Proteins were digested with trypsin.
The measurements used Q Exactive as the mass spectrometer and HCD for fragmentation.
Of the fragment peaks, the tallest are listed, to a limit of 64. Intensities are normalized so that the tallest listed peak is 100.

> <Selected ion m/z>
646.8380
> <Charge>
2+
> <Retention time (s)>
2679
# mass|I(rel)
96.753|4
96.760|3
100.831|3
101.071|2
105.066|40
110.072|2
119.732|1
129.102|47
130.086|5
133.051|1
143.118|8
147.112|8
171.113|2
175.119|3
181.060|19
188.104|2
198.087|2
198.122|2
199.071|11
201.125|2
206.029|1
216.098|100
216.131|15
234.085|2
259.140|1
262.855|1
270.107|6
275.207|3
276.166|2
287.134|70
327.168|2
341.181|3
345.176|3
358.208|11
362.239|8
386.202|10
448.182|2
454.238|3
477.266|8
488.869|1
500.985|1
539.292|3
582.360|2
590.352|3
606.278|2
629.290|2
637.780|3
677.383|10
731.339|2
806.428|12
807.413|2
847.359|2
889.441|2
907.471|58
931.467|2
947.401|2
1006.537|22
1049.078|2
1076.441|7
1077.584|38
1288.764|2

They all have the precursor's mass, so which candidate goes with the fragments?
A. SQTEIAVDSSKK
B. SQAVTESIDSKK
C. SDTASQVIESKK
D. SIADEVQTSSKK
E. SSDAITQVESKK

Final answer: B, SQAVTESIDSKK. b and y ions that find a matching peak: 6 for A, 15 for B, 3 for C, 4 for D and 4 for E.

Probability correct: 99%
Annotated peaks: 147.112 is y1; 275.207 is y2; 362.239 is y3; 477.266 is y4; 590.352 is y5; 677.383 is y6; 806.428 is y7; 907.471 is y8; 454.238 is y8²⁺; 1006.537 is y9; 1077.584 is y10; 539.292 is y10²⁺; 216.098 is b2; 287.134 is b3; 386.202 is b4; 129.102 is y1-H2O; 130.086 is y1-NH3; 198.087 is b2-H2O; 199.071 is b2-NH3; 270.107 is b3-NH3; 188.104 is a2; 259.140 is a3; 358.208 is a4; 143.118 is internal-AV-CO; 171.113 is internal-AV; 201.125 is internal-VT; 101.071 is imm Q